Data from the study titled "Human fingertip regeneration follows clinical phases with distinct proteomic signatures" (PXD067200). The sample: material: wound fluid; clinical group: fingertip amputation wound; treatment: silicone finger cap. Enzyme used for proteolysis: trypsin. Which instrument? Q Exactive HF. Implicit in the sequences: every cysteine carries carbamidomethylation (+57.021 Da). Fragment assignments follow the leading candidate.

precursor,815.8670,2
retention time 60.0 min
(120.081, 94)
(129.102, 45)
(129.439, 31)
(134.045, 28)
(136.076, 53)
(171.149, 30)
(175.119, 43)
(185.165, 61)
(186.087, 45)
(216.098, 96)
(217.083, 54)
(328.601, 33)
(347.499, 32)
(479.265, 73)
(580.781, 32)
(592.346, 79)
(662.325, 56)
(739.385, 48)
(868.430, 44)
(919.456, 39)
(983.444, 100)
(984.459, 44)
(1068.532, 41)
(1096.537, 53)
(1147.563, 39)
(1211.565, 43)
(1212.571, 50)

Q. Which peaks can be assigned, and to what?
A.
b8	983.444
b5	592.346
b4	479.265
a2	185.165
b9	1096.537
b10 isotope	1212.571
b6	739.385
b7	868.430
b10	1211.565
b8-CH4SO	919.456
b10-CH4SO	1147.563
y1	134.045

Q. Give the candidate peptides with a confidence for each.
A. VIEHIM[Oxidation]EDLDTNAD, probability 0.99

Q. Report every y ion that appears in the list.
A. y1.